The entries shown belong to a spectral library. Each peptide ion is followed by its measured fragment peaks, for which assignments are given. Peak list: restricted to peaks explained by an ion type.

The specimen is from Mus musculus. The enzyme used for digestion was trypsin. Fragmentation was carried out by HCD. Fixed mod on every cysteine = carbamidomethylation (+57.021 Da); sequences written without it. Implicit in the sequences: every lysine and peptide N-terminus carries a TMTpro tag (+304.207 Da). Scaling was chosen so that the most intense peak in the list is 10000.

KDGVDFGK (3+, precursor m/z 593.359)
• ion at 305.214, 3256 [intact tag]
• ion at 369.262, 1251 [b(1)^2]
• ion at 426.775, 7715 [b(2)^2]
• ion at 451.320, 3819 [y(1)]
• ion at 455.286, 1545 [b(3)^2]
• ion at 504.821, 1934 [b(4)^2]
• ion at 508.342, 4858 [y(2)]
• ion at 562.334, 10000 [b(5)^2]
• ion at 635.868, 1377 [b(6)^2]
• ion at 655.410, 9457 [y(3)]
• ion at 664.379, 1269 [b(7)^2]
• ion at 770.437, 4712 [y(4)]
• ion at 852.544, 1794 [b(2)]
• ion at 926.527, 6718 [y(6)]
• ion at 1041.554, 2492 [y(7)]
• ion at 1123.662, 1958 [b(5)]
Match probability: 99%

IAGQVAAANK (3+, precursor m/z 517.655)
• ion at 143.082, 407 [internal AA]
• ion at 171.113, 173 [internal VA]
• ion at 186.087, 559 [internal GQ]
• ion at 242.150, 120 [internal VAA]
• ion at 257.125, 384 [internal AGQ]
• ion at 283.185, 178 [y(2)^2]
• ion at 305.215, 952 [intact tag]
• ion at 390.304, 317 [a(1)]
• ion at 418.299, 1498 [b(1)]
• ion at 451.320, 2159 [y(1)]
• ion at 489.336, 1566 [b(2)]
• ion at 546.358, 1232 [b(3)]
• ion at 548.337, 477 [y(2)-NH3]
• ion at 565.364, 2781 [y(2)]
• ion at 619.374, 375 [y(3)-NH3]
• ion at 636.401, 1948 [y(3)]
• ion at 646.422, 703 [a(4)]
• ion at 674.417, 10000 [b(4)]
• ion at 690.411, 246 [y(4)-NH3]
• ion at 707.438, 1447 [y(4)]
• ion at 745.490, 161 [a(5)]
• ion at 756.459, 112 [b(5)-NH3]
• ion at 773.485, 1115 [b(5)]
• ion at 778.475, 656 [y(5)]
• ion at 844.523, 514 [b(6)]
• ion at 915.560, 151 [b(7)]
Match probability: 99%